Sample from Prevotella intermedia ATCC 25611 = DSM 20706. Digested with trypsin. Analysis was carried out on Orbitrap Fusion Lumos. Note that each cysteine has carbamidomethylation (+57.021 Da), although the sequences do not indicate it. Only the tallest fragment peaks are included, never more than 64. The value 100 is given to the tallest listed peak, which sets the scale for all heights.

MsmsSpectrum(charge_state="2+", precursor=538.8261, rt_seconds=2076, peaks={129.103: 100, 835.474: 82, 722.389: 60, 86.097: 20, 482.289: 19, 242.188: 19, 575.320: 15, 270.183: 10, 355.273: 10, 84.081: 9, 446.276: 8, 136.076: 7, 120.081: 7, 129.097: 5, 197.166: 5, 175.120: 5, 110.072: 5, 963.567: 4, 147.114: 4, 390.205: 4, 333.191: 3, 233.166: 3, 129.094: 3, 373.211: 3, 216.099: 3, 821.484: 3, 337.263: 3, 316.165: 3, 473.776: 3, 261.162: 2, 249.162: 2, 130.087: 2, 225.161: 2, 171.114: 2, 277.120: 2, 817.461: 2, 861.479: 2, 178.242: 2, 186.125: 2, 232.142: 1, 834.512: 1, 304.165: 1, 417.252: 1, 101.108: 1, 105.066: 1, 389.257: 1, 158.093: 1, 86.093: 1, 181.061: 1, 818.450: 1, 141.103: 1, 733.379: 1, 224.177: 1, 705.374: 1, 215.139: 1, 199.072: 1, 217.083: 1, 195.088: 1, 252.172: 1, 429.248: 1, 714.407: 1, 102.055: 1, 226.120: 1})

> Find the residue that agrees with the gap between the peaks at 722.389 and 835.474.
The residue matching the gap of 113.085 is leucine or isoleucine (L/I), residue mass 113.084.

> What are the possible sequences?
IKIFEITGR, probability 99%

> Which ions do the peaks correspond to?
175.120 [y1], 232.142 [y2], 333.191 [y3], 446.276 [y4], 575.320 [y5], 722.389 [y6], 835.474 [y7], 963.567 [y8], 482.289 [y8(2+)], 242.188 [b2], 355.273 [b3], 158.093 [y1-17], 316.165 [y3-17], 429.248 [y4-17], 817.461 [y7-18], 818.450 [y7-17], 473.776 [y8-17(2+)], 224.177 [b2-18], 225.161 [b2-17], 337.263 [b3-18], 215.139 [IT internal], 233.166 [IF-28 internal], 261.162 [IF internal], 277.120 [FE internal], 389.257 [KIF internal], 390.205 [IFE internal], 84.081 [immonium K-17], 86.097 [immonium L/I], 101.108 [immonium K], 102.055 [immonium E], 120.081 [immonium F]

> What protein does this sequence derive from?
DUF4386 domain-containing protein (CTM46_09265, A0A2D3LMI9), residues 3 to 11; number of other genes with the same peptide: 8.